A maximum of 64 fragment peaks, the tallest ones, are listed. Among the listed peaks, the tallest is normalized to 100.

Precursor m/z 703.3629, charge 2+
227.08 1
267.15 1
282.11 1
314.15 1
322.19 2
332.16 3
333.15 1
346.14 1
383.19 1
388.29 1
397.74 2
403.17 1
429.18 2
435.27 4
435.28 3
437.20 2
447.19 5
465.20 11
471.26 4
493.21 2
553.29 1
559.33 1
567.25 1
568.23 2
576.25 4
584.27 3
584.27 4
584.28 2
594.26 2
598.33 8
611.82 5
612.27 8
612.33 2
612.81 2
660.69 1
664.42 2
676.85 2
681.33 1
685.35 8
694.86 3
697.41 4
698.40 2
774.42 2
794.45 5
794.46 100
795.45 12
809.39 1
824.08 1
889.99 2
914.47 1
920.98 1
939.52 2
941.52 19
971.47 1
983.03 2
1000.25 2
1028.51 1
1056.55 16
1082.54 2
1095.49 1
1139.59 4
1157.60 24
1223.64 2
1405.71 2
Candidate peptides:
1. FTTDFPVYLFR 0.99
Formula: C70H96N14O17
Calculated mass: 1404.7078 Da
Cleavages seen: 7 of 10
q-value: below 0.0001
Observed mass: 1404.711 Da
Residues whose order the peaks leave open: F1-T2, P6-V7, F10-R11
Fragment annotation: y2 322.19, b3-H2O 332.16, y3 435.27, a4 437.20, b4-H2O 447.19, b4 465.20, y7²⁺ 471.26, a5 584.27, b5-H2O 594.26, y4 598.33, b5 612.27, y6 794.46, y7 941.52, y8 1056.55, y9-H2O 1139.59, y9 1157.60, parent 1405.71

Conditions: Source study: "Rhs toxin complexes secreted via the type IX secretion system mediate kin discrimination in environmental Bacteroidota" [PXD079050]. Organism(s): Chryseobacterium nematophagum. Sample details: material: culture supernatant (secreted proteins); time: overnight culture; extract: TCA precipitation. Proteolytic enzyme: trypsin. The experiment used timsTOF HT as its mass spectrometer.